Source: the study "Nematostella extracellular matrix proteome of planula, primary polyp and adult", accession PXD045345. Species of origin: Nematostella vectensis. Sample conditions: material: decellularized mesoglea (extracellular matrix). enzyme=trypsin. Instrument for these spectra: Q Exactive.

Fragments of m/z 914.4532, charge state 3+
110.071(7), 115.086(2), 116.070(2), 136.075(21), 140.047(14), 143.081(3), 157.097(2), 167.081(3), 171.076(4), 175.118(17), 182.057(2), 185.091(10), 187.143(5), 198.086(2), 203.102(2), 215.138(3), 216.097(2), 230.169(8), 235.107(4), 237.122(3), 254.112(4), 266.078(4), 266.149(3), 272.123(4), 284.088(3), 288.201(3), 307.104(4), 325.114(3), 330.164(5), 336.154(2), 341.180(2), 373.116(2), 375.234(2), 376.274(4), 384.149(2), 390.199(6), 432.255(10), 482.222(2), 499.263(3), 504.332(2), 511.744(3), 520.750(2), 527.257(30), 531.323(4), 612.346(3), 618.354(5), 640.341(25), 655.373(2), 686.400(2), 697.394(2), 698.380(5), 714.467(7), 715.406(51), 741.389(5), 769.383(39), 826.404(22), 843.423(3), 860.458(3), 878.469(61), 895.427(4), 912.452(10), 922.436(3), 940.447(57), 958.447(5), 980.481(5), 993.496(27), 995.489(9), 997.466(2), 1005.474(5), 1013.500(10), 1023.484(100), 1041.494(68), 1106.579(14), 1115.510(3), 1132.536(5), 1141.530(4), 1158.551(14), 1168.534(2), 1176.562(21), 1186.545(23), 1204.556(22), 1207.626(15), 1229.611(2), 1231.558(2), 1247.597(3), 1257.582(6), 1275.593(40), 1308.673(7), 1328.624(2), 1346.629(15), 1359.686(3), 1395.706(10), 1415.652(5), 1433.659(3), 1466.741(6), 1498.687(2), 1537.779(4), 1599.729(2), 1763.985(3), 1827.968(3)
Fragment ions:
- H immonium, 110.071
- AA-CO internal, 115.086
- Y immonium, 136.075
- AA internal, 143.081
- VG internal, 157.097
- PS-H2O internal, 167.081
- y(1), 175.118
- PS internal, 185.091
- TL-CO internal, 187.143
- NT-H2O internal, 198.086
- TT internal, 203.102
- TL internal, 215.138
- NT internal, 216.097
- cleaved tag, 230.169
- YA internal, 235.107
- y(2), 288.201
- TLD internal, 330.164
- TYA internal, 336.154
- PSVG internal, 341.180
- y(3), 375.234
- b(1), 390.199
- y(4), 432.255
- a(2), 499.263
- b(2), 527.257
- y(5), 531.323
- a(3), 612.346
- y(6), 618.354
- b(3), 640.341
- y(7)-H2O, 697.394
- y(7)-NH3, 698.380
- y(7), 715.406
- a(4), 741.389
- b(4), 769.383
- b(5), 826.404
- y(8)-H2O, 860.458
- y(8), 878.469
- a(6), 912.452
- b(6)-H2O, 922.436
- b(6), 940.447
- y(9), 993.496
- a(7), 1013.500
- b(7)-H2O, 1023.484
- b(7), 1041.494
- y(10), 1106.579
- y(22)²⁺, 1176.562
- b(8)-H2O, 1186.545
- b(8), 1204.556
- y(11), 1207.626
- a(9), 1247.597
- b(9)-H2O, 1257.582
- b(9), 1275.593
- y(12), 1308.673
- b(10)-H2O, 1328.624
- b(10), 1346.629
- y(13), 1395.706
- b(11)-H2O, 1415.652
- b(11), 1433.659
- y(14), 1466.741
- y(15), 1537.779
Rank 1: [+229.1629]-C[+57.0215]HLEGNTYAASTTLDYPSVGSLR
Confidence: near certain
Modifications: a TMT 6/10/11-plex tag on the N-terminus and carbamidomethylation on C1 | Elemental formula: C115[13C]4H186N31[15N]O40S | Theoretical neutral mass: 2740.3329 Da | Precursor mass error: +1.8 ppm | Explained intensity: 85% | Backbone bonds with an ion: 22 of 22 | Species: Nematostella vectensis